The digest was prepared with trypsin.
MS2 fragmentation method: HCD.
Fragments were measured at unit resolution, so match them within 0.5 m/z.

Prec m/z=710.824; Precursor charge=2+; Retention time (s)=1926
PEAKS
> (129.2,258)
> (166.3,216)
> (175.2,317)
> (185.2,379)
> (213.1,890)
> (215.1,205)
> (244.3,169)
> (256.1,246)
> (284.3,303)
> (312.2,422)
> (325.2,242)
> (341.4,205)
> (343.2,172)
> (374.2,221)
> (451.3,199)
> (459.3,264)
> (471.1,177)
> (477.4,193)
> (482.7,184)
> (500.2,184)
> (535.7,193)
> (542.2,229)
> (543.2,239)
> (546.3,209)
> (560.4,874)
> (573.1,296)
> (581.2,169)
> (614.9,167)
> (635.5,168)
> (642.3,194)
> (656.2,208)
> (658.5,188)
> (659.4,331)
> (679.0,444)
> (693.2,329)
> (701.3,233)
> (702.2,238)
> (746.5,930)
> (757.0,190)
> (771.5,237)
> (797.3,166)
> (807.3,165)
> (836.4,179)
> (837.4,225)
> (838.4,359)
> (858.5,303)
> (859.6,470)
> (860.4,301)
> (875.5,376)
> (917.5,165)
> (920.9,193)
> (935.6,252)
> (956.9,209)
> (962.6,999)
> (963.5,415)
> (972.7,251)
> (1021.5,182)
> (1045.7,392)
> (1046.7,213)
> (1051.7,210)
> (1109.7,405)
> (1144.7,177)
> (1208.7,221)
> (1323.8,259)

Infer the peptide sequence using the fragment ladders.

The precursor ion (m/z 710.824, charge 2+) has a neutral mass of 1419.633 Da.

y series from the C-terminal end, starting value H2O + H+ (19.018):
y1 175.2: +156.2 = R
y 560.4: +385.2 = residues left unassigned
y 659.4: +99.0 = V
y 746.5: +87.1 = S
y 875.5: +129.0 = E
y 962.6: +87.1 = S
y 1109.7: +147.1 = maybe F, or M(+15.99)
y 1208.7: +99.0 = V
y 1323.8: +115.1 = D
Whole peptide (MH+) minus the last y ion: 96.8 = P

b ions: N-terminus first, starting mass one proton (1.007):
b2 213.1: +212.1 = tentatively D + P, or L/I + V, order unknown
b3 312.2: +99.1 = V
b4 459.3: +147.1 = maybe F, or M(+15.99)
b5 546.3: +87.0 = S

Together the steps give PDV[gap 147.1]SESV[gap 385.2]R, with each open stretch written as its mass.

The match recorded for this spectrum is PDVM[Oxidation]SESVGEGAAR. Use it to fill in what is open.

M[Oxidation] accounts for the 147.1 gap (calc. 147.035).
GEGAA accounts for the 385.2 gap (calc. 385.160).
Peptide mass: 1419.630 Da (calculated).

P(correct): 0.99
Fragment matches: y1 (175.2) | y6 (560.4) | y7 (659.4) | y8 (746.5) | y9 (875.5) | y10 (962.6) | y11 (1109.7) | y12 (1208.7) | y13 (1323.8) | b2 (213.1) | b3 (312.2) | b4 (459.3) | b5 (546.3) | a2 (185.2) | a3 (284.3) | y4 or y8²⁺ (374.2) | y10 M+1 (963.5)